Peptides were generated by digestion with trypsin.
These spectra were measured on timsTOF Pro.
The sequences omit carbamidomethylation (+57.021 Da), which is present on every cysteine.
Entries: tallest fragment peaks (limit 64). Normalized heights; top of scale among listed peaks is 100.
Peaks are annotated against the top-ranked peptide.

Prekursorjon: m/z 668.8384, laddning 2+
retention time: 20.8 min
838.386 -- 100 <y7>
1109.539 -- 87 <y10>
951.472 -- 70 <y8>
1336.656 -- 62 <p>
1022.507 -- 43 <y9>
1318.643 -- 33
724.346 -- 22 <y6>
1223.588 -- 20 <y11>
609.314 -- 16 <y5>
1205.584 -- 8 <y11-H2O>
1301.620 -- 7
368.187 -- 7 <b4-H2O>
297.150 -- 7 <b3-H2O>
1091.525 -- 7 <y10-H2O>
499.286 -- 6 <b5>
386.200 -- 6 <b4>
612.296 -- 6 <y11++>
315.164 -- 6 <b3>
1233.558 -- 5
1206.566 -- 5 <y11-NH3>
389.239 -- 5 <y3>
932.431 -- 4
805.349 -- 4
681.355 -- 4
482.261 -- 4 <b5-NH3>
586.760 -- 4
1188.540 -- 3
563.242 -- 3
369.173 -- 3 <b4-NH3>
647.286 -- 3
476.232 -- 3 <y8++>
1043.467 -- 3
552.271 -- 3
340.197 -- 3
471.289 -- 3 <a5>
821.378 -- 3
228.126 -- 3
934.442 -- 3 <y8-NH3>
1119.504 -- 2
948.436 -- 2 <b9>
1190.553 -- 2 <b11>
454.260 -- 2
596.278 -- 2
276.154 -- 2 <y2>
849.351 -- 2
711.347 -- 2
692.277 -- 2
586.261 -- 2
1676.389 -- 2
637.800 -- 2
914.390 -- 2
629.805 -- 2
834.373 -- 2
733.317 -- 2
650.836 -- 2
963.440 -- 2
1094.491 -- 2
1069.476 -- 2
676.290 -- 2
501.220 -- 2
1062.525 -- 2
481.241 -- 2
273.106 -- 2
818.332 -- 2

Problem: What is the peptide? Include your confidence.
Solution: LNSAINDGYLEK [99%]

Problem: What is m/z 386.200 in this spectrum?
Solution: The signal at m/z 386.200 is annotated b4: the first 4 residues (LNSA), charge 1+.

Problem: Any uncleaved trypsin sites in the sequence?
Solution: Zero missed sites.